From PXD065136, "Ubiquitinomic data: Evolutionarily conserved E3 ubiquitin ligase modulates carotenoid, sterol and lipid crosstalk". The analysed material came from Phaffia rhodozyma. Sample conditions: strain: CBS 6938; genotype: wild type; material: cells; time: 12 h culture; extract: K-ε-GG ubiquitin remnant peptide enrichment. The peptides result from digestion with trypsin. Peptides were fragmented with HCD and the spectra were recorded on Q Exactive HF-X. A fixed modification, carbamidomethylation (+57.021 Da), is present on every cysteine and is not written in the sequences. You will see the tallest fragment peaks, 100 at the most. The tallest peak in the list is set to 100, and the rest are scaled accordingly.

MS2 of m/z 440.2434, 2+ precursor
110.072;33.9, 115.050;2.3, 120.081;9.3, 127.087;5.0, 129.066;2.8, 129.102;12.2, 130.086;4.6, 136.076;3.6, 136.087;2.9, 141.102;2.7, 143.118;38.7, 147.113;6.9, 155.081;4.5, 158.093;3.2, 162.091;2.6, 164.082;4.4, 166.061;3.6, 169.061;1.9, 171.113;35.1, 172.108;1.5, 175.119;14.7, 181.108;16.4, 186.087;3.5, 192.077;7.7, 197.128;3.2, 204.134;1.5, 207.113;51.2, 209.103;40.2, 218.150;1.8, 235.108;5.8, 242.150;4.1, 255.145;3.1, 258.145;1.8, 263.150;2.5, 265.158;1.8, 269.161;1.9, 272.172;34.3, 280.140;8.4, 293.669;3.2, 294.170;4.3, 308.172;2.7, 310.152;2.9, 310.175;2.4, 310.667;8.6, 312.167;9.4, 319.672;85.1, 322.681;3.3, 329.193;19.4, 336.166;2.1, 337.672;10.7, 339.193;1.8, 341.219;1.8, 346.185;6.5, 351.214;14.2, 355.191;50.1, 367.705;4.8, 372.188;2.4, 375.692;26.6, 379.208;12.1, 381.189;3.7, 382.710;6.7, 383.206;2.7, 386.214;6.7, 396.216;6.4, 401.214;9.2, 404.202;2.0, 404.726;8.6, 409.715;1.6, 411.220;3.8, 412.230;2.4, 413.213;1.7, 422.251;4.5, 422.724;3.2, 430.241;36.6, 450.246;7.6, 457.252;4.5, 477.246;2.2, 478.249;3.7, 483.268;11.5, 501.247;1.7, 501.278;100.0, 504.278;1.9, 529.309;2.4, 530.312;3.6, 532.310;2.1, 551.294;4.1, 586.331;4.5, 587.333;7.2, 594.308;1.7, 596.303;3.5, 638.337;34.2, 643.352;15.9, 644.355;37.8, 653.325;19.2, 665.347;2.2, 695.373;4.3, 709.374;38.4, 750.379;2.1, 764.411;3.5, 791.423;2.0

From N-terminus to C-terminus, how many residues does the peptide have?
9 residues long.

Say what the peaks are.
110.072 -> immonium H, 127.087 -> int PG-CO, 143.118 -> a(2), 155.081 -> int PG, 158.093 -> y(1)-NH3, 171.113 -> b(2), 175.119 -> y(1), 181.108 -> int AH-CO, 207.113 -> y(4)-NH3(2+), 209.103 -> int AH, 242.150 -> b(3), 280.140 -> int AHA, 308.172 -> int VAH, 310.152 -> int HAT, 310.667 -> y(6)-H2O(2+), 312.167 -> y(3)-NH3, 319.672 -> y(6)(2+), 329.193 -> y(3), 346.185 -> y(7)-H2O(2+), 351.214 -> a(4), 355.191 -> y(7)(2+), 379.208 -> b(4), 381.189 -> int AHAT, 396.216 -> y(8)-NH3(2+), 404.726 -> y(8)(2+), 412.230 -> y(4)-H2O, 413.213 -> y(4)-NH3, 422.251 -> a(5), 430.241 -> y(4), 450.246 -> b(5), 483.268 -> y(5)-H2O, 501.278 -> y(5), 551.294 -> b(6), 638.337 -> y(6), 709.374 -> y(7), 791.423 -> y(8)-NH3

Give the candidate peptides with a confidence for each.
AVAHATPGR [very strong, 98%]

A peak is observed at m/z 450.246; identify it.
At m/z 450.246 the ion is b(5), which denotes the first 5 residues (AVAHA), charge 1+.

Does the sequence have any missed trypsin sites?
None.

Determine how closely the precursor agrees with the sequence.
The deviation from the calculated m/z of 440.2434 is 0.0 ppm.